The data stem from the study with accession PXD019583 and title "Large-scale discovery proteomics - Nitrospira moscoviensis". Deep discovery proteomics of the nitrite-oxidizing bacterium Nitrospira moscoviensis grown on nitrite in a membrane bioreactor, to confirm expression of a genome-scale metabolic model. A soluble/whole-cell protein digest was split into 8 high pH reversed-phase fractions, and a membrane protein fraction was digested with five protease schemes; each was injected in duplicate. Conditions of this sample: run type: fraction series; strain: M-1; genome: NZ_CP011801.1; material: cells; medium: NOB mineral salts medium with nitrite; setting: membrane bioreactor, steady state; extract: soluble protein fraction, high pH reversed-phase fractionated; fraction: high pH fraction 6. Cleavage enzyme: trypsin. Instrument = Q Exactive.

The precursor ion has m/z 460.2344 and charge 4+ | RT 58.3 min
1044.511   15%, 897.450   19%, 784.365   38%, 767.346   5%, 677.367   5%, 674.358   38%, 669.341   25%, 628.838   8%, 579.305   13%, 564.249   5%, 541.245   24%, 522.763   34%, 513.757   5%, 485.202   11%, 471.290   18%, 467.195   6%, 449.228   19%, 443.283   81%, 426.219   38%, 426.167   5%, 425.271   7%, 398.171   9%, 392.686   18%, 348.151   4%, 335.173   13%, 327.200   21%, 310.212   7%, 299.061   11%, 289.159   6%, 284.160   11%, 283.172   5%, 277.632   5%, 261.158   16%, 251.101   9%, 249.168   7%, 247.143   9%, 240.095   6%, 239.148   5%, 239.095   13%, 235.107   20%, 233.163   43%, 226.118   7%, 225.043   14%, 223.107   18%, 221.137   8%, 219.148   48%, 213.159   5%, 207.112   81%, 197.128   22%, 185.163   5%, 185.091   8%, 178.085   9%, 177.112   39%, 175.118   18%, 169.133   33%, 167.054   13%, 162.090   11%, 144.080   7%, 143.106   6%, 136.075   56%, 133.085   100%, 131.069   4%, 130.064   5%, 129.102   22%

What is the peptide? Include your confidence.
1. SFYSPVIFIDKDHNR, probability 0.99

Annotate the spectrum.
Y immonium at 136.075, internal-PV-CO at 169.133, y1 at 175.118, internal-SP at 185.091, internal-VI-CO at 185.163, internal-PV at 197.128, a2 at 207.112, internal-VI at 213.159, internal-YS-CO at 223.107, internal-IF-CO at 233.163, b2 at 235.107, internal-YS at 251.101, internal-IF at 261.158, internal-SPV at 284.160, y2 at 289.159, internal-PVI at 310.212, y5²⁺ at 335.173, internal-YSP at 348.151, y6²⁺ at 392.686, b3 at 398.171, y3 at 426.219, y7²⁺ at 449.228, b4-H2O at 467.195, b4 at 485.202, y8-H2O²⁺ at 513.757, y8²⁺ at 522.763, y4 at 541.245, y9²⁺ at 579.305, y10²⁺ at 628.838, y5 at 669.341, y11²⁺ at 677.367, y6-NH3 at 767.346, y6 at 784.365, y7 at 897.450, y8 at 1044.511

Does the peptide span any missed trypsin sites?
Count: 1. Location: after K11.